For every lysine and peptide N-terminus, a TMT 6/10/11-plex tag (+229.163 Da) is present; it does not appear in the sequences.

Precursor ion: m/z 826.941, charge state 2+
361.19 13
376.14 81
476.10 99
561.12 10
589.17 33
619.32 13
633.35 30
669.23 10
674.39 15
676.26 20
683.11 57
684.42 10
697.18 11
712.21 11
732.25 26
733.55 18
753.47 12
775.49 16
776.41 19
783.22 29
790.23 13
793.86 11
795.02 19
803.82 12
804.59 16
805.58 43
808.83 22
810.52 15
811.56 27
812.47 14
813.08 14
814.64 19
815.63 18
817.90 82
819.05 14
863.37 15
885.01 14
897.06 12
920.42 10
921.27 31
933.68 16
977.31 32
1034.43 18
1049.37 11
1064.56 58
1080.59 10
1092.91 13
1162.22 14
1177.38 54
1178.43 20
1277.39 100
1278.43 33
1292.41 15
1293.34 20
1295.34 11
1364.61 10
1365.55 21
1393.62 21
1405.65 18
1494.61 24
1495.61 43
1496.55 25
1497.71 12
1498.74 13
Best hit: MDLSGGMLQDK 99%
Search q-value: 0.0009
Protein match: Trinucleotide repeat-containing gene 6A protein (TNRC6A, Q8NDV7)
Organism: Homo sapiens
Observed mass: 1651.867 Da
Assignments: b1 = 361.19, y1 = 376.14, b2 = 476.10, a3 = 561.12, b3 = 589.17, y3 = 619.32, b4 = 676.26, y4 = 732.25, b6 = 790.23, p-18(2+) = 817.90, y5 = 863.37, y6 = 920.42, b7 = 921.27, y7 = 977.31, b8 = 1034.43, y8 = 1064.56, y9 = 1177.38, y9 M+1 = 1178.43, b10 = 1277.39, b10 M+1 = 1278.43, y10 = 1292.41

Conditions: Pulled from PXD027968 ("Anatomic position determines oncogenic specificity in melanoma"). This one is from Homo sapiens. Experimental condition: strain: WM3918; material: melanoma cells; genotype: CRKL overexpression; extract: anti-V5 immunoprecipitation; multiplexed groups: V5-tagged CRKL bait (6 replicates) and untagged CRKL control (5 replicates). For digestion, trypsin was used. Instrument: Orbitrap Fusion Lumos, CID. Expect fragment mass errors of up to 0.5 m/z.